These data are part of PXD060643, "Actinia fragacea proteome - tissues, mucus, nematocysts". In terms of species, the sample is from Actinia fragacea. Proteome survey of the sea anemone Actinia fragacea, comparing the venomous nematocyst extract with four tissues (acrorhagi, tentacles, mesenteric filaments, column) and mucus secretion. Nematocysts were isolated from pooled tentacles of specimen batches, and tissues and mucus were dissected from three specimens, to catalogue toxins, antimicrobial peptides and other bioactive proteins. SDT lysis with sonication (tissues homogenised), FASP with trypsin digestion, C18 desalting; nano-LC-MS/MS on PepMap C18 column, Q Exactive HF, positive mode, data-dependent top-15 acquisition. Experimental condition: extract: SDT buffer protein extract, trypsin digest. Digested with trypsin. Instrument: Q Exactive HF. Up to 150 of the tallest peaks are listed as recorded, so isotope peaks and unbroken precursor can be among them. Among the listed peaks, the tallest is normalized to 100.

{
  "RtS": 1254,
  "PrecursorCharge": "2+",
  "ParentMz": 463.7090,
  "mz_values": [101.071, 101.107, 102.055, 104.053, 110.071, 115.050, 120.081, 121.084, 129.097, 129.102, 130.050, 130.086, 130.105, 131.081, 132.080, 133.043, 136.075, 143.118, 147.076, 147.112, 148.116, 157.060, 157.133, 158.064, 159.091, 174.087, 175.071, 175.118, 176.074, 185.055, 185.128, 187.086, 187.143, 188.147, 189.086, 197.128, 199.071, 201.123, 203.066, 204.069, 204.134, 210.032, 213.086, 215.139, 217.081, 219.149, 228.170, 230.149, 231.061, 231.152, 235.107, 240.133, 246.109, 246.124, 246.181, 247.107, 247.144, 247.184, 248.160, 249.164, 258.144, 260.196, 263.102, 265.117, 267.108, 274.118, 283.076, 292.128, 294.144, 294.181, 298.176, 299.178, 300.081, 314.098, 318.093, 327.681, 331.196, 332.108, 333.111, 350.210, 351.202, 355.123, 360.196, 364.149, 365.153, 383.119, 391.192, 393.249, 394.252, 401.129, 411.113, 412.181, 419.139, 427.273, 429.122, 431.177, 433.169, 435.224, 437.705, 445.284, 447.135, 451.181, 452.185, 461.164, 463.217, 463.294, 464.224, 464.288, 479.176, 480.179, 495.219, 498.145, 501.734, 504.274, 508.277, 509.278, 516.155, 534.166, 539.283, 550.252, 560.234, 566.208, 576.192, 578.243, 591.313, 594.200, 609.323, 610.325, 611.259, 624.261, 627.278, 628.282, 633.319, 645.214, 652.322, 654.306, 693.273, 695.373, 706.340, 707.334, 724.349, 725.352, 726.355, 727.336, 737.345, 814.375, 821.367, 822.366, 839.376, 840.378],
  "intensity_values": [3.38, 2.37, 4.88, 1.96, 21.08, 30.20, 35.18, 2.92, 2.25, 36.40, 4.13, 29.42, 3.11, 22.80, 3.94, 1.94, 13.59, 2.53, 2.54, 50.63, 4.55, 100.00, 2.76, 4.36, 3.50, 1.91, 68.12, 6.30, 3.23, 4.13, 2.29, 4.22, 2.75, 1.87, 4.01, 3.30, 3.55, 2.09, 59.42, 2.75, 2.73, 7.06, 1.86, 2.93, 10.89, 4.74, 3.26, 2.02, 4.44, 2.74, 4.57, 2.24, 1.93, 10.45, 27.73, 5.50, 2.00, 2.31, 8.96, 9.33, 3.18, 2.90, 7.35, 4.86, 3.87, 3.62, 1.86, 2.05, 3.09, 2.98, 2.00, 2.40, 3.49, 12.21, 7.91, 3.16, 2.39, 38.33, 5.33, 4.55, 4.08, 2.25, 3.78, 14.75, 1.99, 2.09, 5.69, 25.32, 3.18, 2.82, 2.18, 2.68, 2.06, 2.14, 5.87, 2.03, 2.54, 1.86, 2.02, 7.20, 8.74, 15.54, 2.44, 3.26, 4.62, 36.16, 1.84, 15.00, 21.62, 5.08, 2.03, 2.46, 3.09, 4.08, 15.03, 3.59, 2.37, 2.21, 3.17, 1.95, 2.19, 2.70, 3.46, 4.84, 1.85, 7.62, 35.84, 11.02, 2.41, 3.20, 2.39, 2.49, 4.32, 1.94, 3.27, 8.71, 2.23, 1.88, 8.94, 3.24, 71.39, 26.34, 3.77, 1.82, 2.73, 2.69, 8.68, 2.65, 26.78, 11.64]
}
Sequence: SDDTDFVK (0.99)
Theoretical neutral mass: 925.4029 Da
Measured neutral mass: 925.403 Da
Ions assigned: 101.107 = immonium K, 120.081 = immonium F, 121.084 = immonium F isotope, 129.102 = y1-18, 130.086 = y1-17, 130.105 = y1-18 isotope, 147.112 = y1, 148.116 = y1 isotope, 175.071 = a2, 176.074 = a2 isotope, 185.055 = b2-18, 189.086 = internal-DT-28, 199.071 = internal-DT-18, 203.066 = b2, 204.069 = b2 isotope, 217.081 = internal-DT, 219.149 = internal-FV-28, 228.170 = y2-18, 231.061 = internal-DD, 235.107 = internal-DF-28, 246.181 = y2, 247.144 = internal-FV, 247.184 = y2 isotope, 263.102 = internal-DF, 300.081 = b3-18, 314.098 = internal-DDT-18, 318.093 = b3, 332.108 = internal-DDT, 333.111 = internal-DDT isotope, 364.149 = internal-TDF, 365.153 = internal-TDF isotope, 393.249 = y3, 394.252 = y3 isotope, 401.129 = b4-18, 419.139 = b4, 447.135 = internal-DDTD, 463.217 = internal-TDFV, 464.224 = internal-TDFV isotope, 479.176 = internal-DTDF, 480.179 = internal-DTDF isotope, 508.277 = y4, 509.278 = y4 isotope, 516.155 = b5-18, 534.166 = b5, 591.313 = y5-18, 609.323 = y5, 610.325 = y5 isotope, 706.340 = y6-18, 724.349 = y6, 725.352 = y6 isotope, 726.355 = y6 2nd isotope, 821.367 = y7-18, 822.366 = y7-18 isotope, 839.376 = y7, 840.378 = y7 isotope